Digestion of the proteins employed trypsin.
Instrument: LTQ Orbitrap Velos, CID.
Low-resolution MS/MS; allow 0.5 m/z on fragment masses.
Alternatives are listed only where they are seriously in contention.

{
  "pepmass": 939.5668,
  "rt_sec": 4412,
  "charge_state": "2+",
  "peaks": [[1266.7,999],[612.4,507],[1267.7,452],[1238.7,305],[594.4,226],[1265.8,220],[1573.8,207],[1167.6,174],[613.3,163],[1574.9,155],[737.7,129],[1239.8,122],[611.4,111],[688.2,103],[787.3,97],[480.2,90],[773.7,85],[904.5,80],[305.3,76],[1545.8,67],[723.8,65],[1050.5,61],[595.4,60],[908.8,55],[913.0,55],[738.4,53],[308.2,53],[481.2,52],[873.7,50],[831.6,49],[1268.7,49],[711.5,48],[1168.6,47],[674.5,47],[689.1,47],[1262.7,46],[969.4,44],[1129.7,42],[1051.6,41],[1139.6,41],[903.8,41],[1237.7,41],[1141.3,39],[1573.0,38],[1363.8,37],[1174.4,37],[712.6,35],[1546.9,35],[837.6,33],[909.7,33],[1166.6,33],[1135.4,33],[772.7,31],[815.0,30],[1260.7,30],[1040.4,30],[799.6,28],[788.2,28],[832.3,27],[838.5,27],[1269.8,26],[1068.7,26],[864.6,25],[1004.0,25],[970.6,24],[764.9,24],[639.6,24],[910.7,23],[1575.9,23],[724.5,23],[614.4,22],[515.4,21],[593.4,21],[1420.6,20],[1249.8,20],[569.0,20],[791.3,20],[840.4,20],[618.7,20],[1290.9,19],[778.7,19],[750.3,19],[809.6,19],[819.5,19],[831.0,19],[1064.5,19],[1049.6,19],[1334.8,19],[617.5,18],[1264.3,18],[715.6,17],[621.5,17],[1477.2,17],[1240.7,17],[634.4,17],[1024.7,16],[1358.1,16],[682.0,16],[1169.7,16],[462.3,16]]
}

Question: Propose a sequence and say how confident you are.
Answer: SELER(+6)ESK(+4)VVVPPLPGK(+4)
Probability: 99%

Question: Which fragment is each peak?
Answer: y3 (305.3) | y5 (515.4) | y6 (612.4) | y7 (711.5) | y15++ (831.6) | b6 (750.3) | b8 (969.4) | b9 (1068.7) | b10 (1167.6) | b11 (1266.7) | b12 (1363.8) | b14 (1573.8) | y6-H2O (594.4) | b9-H2O (1050.5) | a5 (593.4) | a10 (1139.6) | a11 (1238.7) | y6 iso1 (613.3) | b8 iso1 (970.6) | b10 iso1 (1168.6) | b11 iso1 (1267.7) | b14 iso1 (1574.9)

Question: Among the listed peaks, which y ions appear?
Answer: y3, y5, y6, y7 and y15.

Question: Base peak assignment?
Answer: Identity of m/z 1266.7: b11 - the first 11 residues (SELERESKVVV), charge 1+.